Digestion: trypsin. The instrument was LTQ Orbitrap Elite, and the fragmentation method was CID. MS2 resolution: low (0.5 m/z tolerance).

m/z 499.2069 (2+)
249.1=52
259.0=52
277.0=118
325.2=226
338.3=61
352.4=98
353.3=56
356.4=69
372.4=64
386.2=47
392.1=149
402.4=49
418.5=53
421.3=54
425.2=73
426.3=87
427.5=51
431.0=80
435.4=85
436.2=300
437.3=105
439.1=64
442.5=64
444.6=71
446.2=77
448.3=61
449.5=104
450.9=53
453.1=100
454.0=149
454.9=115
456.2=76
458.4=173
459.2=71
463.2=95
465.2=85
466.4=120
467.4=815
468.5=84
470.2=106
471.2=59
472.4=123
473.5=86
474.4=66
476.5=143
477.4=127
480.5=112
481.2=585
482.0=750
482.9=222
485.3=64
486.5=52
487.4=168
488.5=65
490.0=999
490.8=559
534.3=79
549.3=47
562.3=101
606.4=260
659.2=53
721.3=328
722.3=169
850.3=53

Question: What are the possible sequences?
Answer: M[Oxidation]EDGINM[Oxidation]R, 99%

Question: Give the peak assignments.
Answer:
436.2 → y3
549.3 → y4
606.4 → y5
721.3 → y6
850.3 → y7
277.0 → b2
392.1 → b3
562.3 → b5
259.0 → b2-H2O
659.2 → b6-NH3
249.1 → a2
534.3 → a5
490.0 → precursor-H2O 2+
437.3 → y3 isotope
722.3 → y6 isotope

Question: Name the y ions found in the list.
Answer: y3, y4, y5, y6 and y7.